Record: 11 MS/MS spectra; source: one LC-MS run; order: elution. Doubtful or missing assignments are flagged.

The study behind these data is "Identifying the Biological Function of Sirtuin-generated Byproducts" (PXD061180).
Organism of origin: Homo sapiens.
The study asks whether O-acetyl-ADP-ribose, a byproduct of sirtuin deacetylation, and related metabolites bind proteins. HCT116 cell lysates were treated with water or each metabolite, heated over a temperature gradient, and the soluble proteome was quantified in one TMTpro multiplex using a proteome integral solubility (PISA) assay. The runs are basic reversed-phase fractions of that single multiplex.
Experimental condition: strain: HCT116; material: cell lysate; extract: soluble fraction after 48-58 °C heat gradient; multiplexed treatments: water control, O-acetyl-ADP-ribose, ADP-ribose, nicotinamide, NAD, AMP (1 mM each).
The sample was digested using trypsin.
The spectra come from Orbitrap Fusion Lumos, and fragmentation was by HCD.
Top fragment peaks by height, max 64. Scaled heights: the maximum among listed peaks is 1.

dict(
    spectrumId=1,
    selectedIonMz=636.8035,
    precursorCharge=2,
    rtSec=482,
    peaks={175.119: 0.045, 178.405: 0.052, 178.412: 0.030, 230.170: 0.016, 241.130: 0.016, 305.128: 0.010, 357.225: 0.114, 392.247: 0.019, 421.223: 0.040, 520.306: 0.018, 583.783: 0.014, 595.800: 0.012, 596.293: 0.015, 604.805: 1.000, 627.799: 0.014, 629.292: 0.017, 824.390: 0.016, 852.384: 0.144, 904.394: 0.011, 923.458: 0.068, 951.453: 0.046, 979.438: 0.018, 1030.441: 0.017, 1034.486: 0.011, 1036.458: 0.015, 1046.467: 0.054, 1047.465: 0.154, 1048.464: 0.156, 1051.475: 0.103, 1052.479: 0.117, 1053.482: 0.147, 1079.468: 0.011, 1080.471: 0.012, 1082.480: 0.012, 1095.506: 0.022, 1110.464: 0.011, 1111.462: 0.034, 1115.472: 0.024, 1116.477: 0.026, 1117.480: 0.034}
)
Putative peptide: (+304.21)-SQC(+57.02)GDVM(+15.99)R (75%)
Neutral mass: 1271.592 Da
Annotated peaks: 175.119: y1+, 305.128: y2-NH3+, 357.225: y3-CH4SO+, 392.247: b1+, 421.223: y3+, 520.306: b2+, 604.805: prec-CH4SO++, 627.799: prec-H2O++, 824.390: a5+, 852.384: b5+, 923.458: a6+, 951.453: b6+, 1034.486: b7-CH4SO+, 1080.471: b7-H2O+

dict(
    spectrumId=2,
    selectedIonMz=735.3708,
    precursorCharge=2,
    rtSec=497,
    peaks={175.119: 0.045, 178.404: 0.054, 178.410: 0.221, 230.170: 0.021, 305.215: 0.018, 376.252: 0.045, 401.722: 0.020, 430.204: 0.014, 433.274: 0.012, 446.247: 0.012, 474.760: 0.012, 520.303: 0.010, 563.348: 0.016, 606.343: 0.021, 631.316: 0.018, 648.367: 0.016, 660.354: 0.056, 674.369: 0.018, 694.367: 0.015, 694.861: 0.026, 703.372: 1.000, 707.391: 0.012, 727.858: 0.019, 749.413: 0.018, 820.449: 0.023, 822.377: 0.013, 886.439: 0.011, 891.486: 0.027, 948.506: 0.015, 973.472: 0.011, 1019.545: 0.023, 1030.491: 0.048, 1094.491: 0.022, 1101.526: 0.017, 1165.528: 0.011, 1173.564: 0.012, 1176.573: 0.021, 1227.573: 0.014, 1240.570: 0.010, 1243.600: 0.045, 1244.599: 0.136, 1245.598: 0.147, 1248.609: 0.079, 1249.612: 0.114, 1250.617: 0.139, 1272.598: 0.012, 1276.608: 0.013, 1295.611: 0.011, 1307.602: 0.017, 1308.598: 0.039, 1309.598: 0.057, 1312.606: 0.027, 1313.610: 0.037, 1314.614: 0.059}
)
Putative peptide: (+304.21)-AGSQTAAGAM(+15.99)ER (90%)
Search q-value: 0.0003
Neutral mass: 1468.727 Da
Termini: one end was not made by the enzyme
Order taken from the database: M10-E11
Annotated peaks: 175.119: y1+, 305.215: intact tag, 376.252: b1+, 433.274: b2+, 520.303: b3+, 648.367: b4+, 703.372: prec-CH4SO++, 749.413: b5+, 820.449: b6+, 822.377: y8+, 886.439: y9-CH4SO+, 891.486: b7+, 948.506: b8+, 973.472: y10-CH4SO+, 1019.545: b9+, 1030.491: y11-CH4SO+, 1094.491: y11+, 1295.611: b11+

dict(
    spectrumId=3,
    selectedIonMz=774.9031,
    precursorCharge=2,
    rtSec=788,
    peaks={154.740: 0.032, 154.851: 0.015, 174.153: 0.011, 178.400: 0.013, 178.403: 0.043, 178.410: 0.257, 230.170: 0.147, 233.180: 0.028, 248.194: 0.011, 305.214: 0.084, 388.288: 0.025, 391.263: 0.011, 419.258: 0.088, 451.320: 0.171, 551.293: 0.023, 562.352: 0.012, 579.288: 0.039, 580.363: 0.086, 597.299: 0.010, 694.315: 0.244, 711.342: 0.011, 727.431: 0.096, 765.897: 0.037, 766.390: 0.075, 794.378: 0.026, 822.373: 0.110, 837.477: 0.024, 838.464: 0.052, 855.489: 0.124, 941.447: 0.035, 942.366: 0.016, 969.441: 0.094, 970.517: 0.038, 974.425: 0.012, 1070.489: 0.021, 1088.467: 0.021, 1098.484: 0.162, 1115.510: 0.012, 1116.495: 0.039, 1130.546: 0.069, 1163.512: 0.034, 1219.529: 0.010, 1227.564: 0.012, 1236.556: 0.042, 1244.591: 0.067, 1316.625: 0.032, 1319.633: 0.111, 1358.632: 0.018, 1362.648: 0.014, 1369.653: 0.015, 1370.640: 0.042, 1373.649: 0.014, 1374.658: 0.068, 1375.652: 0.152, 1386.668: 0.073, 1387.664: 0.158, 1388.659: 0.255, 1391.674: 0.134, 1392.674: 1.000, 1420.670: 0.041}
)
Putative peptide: (+304.21)-NC(+57.02)DQFEK(+304.21) (99%)
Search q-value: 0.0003
Neutral mass: 1547.792 Da
Termini: one end was not made by the enzyme
Order taken from the database: none
Annotated peaks: 305.214: intact tag, 391.263: a1+, 419.258: b1+, 451.320: y1+, 551.293: a2+, 562.352: y2-H2O+, 579.288: b2+, 580.363: y2+, 694.315: b3+, 727.431: y3+, 765.897: prec-H2O++, 766.390: prec-NH3++, 794.378: a4+, 822.373: b4+, 837.477: y4-H2O+, 838.464: y4-NH3+, 855.489: y4+, 941.447: a5+, 969.441: b5+, 970.517: y5+, 1070.489: a6+, 1098.484: b6+, 1130.546: y6+

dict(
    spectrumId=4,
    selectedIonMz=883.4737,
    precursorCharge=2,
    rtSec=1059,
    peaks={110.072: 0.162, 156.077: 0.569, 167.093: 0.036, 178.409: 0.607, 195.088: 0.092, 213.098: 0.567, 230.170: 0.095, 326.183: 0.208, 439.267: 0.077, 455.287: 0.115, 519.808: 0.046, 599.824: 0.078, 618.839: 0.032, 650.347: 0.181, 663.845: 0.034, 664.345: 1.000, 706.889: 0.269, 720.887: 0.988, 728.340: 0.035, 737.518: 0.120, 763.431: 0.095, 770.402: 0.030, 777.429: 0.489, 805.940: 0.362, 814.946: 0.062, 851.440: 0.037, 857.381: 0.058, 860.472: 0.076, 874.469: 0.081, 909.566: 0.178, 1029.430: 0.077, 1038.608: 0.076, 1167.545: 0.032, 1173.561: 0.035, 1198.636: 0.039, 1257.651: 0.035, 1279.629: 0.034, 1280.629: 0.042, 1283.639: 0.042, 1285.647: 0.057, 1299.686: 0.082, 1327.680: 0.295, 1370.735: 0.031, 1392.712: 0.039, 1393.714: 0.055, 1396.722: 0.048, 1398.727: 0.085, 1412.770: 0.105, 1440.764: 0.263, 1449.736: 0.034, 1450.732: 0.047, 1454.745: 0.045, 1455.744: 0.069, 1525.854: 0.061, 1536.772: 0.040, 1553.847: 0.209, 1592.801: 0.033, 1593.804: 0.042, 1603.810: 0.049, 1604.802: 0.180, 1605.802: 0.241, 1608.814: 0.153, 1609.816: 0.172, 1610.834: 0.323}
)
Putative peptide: (+304.21)-K(+304.21)GDEC(+57.02)ELLGH (99%)
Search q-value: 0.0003
Neutral mass: 1764.933 Da
Termini: one end was not made by the enzyme
Order taken from the database: G2-D3
Annotated peaks: 110.072: imm. H, 156.077: y1+, 195.088: y2-H2O+, 213.098: y2+, 326.183: y3+, 439.267: y4+, 599.824: b5++, 664.345: b6++, 720.887: b7++, 728.340: y6+, 737.518: b1+, 777.429: b8++, 805.940: b9++, 857.381: y7+, 874.469: prec-H2O++, 909.566: b3+, 1029.430: y9+, 1038.608: b4+, 1198.636: b5+, 1299.686: a6+, 1327.680: b6+, 1412.770: a7+, 1440.764: b7+, 1525.854: a8+, 1553.847: b8+

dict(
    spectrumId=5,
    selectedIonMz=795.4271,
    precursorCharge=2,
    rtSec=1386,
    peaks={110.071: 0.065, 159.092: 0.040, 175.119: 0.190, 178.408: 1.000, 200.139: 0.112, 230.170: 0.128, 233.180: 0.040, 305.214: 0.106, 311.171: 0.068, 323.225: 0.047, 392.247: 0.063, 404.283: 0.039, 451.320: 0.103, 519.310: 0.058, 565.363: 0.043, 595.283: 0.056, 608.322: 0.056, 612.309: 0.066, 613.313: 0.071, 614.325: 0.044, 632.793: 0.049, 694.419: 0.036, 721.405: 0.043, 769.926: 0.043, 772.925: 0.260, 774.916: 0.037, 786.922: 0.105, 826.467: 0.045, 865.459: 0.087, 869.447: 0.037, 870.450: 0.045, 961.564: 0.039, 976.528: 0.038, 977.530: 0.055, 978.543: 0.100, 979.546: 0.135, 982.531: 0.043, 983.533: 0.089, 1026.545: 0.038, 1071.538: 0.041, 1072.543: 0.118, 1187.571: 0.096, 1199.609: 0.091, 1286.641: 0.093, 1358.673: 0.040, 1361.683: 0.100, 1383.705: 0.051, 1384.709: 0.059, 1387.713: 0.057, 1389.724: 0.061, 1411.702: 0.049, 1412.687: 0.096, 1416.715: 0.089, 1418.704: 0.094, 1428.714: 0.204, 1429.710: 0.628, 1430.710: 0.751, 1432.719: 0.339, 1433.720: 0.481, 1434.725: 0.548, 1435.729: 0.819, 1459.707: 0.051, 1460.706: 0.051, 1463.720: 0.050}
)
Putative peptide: (+304.21)-SSELSGLPAGPDR (80%)
Neutral mass: 1588.840 Da
Annotated peaks: 175.119: y1+, 305.214: intact tag, 392.247: b1+, 595.283: y6-NH3+, 608.322: b3+, 612.309: y6+, 721.405: b4+, 865.459: b6+, 869.447: y9+, 978.543: b7+, 982.531: y10+

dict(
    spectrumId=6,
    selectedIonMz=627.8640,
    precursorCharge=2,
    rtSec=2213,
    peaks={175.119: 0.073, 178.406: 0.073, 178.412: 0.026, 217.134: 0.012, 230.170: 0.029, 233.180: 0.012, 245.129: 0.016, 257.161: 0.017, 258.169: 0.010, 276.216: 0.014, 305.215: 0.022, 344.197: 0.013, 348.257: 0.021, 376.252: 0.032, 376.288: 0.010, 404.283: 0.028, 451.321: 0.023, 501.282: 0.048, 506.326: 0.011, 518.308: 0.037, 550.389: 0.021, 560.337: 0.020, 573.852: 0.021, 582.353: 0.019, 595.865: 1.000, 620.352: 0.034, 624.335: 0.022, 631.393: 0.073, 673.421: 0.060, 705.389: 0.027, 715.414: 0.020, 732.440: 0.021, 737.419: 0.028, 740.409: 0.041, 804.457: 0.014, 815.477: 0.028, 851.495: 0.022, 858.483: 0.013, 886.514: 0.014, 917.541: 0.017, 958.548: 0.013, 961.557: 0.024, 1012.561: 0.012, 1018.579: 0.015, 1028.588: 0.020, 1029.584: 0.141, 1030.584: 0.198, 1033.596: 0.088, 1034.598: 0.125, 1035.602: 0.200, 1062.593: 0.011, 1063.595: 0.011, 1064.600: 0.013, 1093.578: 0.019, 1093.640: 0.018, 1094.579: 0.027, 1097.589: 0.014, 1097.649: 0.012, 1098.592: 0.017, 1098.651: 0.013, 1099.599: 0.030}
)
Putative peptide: (+304.21)-AM(+15.99)TIPFVR (80%)
Neutral mass: 1253.713 Da
Annotated peaks: 175.119: y1+, 257.161: y2-NH3+, 305.215: intact tag, 348.257: a1+, 376.252: b1+, 501.282: y4-NH3+, 518.308: y4+, 560.337: b3-CH4SO+, 595.865: prec-CH4SO++, 624.335: b3+, 631.393: y5+, 673.421: b4-CH4SO+, 715.414: y6-NH3+, 732.440: y6+, 737.419: b4+, 815.477: y7-CH4SO+, 917.541: b6-CH4SO+, 1062.593: b7-H2O+, 1063.595: b7-H2O+ isotope, 1064.600: b7-H2O+ 2nd isotope

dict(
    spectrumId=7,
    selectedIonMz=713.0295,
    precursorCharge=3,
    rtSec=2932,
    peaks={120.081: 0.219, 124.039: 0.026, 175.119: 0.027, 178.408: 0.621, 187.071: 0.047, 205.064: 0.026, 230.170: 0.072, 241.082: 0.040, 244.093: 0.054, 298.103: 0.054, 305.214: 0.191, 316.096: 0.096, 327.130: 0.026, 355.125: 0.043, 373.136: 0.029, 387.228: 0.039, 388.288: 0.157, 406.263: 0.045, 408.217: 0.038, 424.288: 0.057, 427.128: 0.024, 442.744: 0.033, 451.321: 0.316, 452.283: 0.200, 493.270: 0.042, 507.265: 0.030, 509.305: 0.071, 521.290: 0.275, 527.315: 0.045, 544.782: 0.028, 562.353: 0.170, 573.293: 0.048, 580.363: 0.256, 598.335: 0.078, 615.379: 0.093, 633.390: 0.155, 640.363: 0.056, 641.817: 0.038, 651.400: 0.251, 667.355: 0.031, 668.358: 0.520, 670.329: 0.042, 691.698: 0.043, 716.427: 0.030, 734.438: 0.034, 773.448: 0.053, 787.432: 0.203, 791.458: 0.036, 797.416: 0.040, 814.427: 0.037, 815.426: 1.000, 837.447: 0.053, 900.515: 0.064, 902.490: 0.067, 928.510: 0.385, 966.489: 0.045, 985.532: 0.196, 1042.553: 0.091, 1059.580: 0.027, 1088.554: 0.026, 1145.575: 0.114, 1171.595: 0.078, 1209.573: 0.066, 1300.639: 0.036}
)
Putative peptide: (+304.21)-TDFFIGGEE(-18.01)GM(+15.99)AEK(+304.21) (40%) / (+304.21)-TDFFIGGEEGM(+15.99)AE(-18.01)K(+304.21) (30%)
The peaks do not settle the modification site.
Neutral mass: 2136.067 Da
Annotated peaks for the first candidate: 120.081: imm. F, 187.071: internal GE, 205.064: internal GM(+15.99), 241.082: internal EE(-18.01), 244.093: internal GGE, 298.103: internal GEE(-18.01), 305.214: intact tag, 316.096: internal E(-18.01)GM(+15.99), 355.125: internal GGEE(-18.01), 406.263: b1+, 451.321: y1+, 521.290: b2+, 562.353: y2-H2O+, 580.363: y2+, 633.390: y3-H2O+, 640.363: a3+, 651.400: y3+, 668.358: b3+, 691.698: prec-CH4SO+++, 734.438: y4-CH4SO+, 787.432: a4+, 791.458: y5-CH4SO+, 797.416: b4-H2O+, 815.426: b4+, 837.447: y5-H2O+, 900.515: a5+, 902.490: y6-CH4SO+, 928.510: b5+, 966.489: y6+, 985.532: b6+, 1042.553: b7+, 1088.554: y8-CH4SO+, 1145.575: y9-CH4SO+, 1171.595: b8+, 1209.573: y9+

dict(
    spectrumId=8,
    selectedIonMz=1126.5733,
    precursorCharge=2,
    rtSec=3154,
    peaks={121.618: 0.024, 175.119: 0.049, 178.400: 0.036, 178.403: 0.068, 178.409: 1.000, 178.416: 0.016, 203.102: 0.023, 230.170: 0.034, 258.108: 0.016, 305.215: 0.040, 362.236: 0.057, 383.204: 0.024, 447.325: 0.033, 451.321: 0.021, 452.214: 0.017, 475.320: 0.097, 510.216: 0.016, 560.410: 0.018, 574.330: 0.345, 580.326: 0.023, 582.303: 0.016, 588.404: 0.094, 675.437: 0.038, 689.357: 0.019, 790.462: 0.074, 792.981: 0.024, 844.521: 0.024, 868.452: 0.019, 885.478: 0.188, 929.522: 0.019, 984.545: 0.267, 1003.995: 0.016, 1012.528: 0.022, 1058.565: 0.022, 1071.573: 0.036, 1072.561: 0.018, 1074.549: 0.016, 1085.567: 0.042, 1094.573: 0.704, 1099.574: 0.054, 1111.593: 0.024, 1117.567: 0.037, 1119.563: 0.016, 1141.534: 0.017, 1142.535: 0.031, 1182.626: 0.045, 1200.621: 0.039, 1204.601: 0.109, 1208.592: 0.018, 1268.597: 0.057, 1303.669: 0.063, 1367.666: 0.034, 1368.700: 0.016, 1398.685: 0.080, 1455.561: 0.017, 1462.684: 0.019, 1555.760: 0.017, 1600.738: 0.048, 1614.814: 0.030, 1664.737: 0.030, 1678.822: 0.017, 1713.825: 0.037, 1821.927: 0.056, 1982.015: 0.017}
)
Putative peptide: (+304.21)-GLLSDS(+27.99)M(+15.99)TDVPVDTGVAAR (90%)
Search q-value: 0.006
Neutral mass: 2251.132 Da
Order taken from the database: S6-M7, P11-V12, T14-A18
Annotated peaks: 175.119: y1+, 305.215: intact tag, 362.236: b1+, 447.325: a2+, 475.320: b2+, 560.410: a3+, 574.330: y6+, 588.404: b3+, 675.437: b4+, 689.357: y7+, 790.462: b5+, 868.452: y9-NH3+, 885.478: y9+, 984.545: y10+, 1094.573: prec-CH4SO++, 1099.574: y11+, 1117.567: prec-H2O++, 1200.621: y12+, 1204.601: b9-CH4SO+, 1268.597: b9+, 1303.669: b10-CH4SO+, 1367.666: b10+, 1398.685: y14-CH4SO+, 1462.684: y14+, 1600.738: y16-CH4SO+, 1614.814: b13-CH4SO+, 1664.737: y16+, 1678.822: b13+, 1713.825: y17-CH4SO+

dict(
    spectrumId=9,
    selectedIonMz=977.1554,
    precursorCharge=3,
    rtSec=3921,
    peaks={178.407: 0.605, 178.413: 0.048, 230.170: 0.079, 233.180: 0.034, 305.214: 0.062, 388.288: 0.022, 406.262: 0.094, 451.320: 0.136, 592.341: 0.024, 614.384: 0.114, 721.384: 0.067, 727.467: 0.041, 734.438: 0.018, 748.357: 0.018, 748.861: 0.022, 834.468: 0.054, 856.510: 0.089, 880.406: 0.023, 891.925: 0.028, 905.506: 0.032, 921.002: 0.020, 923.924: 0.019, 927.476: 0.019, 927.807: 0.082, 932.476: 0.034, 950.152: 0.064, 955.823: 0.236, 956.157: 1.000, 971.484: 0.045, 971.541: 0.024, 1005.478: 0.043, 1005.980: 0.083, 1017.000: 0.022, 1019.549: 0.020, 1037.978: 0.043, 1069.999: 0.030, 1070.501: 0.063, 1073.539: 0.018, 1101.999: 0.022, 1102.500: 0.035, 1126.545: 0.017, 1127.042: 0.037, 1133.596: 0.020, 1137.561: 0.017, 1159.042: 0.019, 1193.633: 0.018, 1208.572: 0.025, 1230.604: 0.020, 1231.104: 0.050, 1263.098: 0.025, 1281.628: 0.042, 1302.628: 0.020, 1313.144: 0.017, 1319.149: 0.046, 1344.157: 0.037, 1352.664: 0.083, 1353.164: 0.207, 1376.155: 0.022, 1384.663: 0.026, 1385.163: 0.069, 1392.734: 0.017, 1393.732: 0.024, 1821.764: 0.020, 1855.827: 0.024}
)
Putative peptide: (+304.21)-TWELANNM(+15.99)QEAQSIDEIYK(+304.21) with a sodium ion in place of a proton (+21.982 Da); the site is not settled (90%)
Neutral mass: 2928.444 Da
Annotated peaks: 305.214: intact tag, 406.262: b1+, 451.320: y1+, 592.341: b2+, 614.384: y2+, 721.384: b3+, 727.467: y3+, 834.468: b4+, 856.510: y4+, 905.506: b5+, 955.823: prec-CH4SO+++, 971.484: prec-NH3+++, 1019.549: b6+, 1133.596: b7+, 1193.633: y7+, 1392.734: y9+, 1393.732: y9+ isotope

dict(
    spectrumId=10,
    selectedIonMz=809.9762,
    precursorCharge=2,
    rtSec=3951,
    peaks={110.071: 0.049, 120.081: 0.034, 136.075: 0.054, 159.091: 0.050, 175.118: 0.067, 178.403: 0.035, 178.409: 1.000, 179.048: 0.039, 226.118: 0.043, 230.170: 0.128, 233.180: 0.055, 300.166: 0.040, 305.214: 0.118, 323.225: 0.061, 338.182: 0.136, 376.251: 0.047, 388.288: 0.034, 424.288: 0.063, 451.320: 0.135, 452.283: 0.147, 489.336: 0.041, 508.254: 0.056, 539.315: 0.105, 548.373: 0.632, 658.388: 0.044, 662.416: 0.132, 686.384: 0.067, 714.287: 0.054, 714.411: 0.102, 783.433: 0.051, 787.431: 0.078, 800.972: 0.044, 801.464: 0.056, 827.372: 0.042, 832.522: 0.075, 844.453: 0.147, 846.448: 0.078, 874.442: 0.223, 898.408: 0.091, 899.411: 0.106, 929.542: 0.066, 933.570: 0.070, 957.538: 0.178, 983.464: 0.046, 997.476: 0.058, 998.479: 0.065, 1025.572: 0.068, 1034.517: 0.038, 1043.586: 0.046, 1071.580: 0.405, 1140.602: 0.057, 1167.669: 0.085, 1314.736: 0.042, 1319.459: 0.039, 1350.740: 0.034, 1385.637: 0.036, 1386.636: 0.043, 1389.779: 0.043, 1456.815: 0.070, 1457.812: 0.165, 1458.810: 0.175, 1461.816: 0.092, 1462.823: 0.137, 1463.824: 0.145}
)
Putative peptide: (+304.21)-FSFTGLNPK(+304.21) (99%)
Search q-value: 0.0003
Neutral mass: 1617.938 Da
Termini: one end was not made by the enzyme
Order taken from the database: none
Annotated peaks: 120.081: imm. F, 305.214: intact tag, 424.288: a1+, 451.320: y1+, 452.283: b1+, 539.315: b2+, 548.373: y2+, 658.388: a3+, 662.416: y3+, 686.384: b3+, 787.431: b4+, 800.972: prec-H2O++, 801.464: prec-NH3++, 832.522: y5+, 844.453: b5+, 929.542: a6+, 933.570: y6+, 957.538: b6+, 1043.586: a7+, 1071.580: b7+, 1167.669: y8+

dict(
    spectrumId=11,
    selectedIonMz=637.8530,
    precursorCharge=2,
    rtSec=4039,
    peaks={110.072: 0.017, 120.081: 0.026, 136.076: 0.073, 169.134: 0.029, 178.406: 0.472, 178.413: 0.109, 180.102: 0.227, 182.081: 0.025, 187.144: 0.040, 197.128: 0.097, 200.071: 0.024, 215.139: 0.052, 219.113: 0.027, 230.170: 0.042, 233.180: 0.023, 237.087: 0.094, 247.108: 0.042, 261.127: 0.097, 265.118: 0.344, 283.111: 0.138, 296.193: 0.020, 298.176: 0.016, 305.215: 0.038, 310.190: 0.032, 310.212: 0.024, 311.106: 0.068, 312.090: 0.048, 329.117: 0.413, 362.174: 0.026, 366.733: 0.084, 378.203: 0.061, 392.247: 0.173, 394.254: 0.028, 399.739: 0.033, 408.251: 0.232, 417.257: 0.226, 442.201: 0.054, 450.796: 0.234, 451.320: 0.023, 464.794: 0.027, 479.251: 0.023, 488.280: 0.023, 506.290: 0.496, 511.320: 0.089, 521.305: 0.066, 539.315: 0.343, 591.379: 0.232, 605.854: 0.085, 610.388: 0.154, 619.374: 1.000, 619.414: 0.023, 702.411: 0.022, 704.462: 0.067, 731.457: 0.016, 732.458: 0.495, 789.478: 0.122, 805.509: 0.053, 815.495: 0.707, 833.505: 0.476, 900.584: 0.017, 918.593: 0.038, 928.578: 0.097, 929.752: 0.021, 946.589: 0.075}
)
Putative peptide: (+304.21)-SNILTLM(+15.99)Y (99%)
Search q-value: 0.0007
Neutral mass: 1273.691 Da
Termini: one end was not made by the enzyme
Order taken from the database: none
Annotated peaks: 136.076: imm. Y, 182.081: y1+, 187.144: internal LT-CO, 197.128: internal LT-H2O, 215.139: internal LT, 261.127: internal LM(+15.99), 265.118: y2-CH4SO+, 305.215: intact tag, 311.106: y2-H2O+, 329.117: y2+, 362.174: internal TLM(+15.99), 378.203: y3-CH4SO+, 392.247: b1+, 442.201: y3+, 479.251: y4-CH4SO+, 488.280: b2-H2O+, 506.290: b2+, 591.379: a3+, 605.854: prec-CH4SO++, 619.374: b3+, 704.462: a4+, 732.458: b4+, 805.509: a5+, 815.495: b5-H2O+, 833.505: b5+, 918.593: a6+, 928.578: b6-H2O+, 946.589: b6+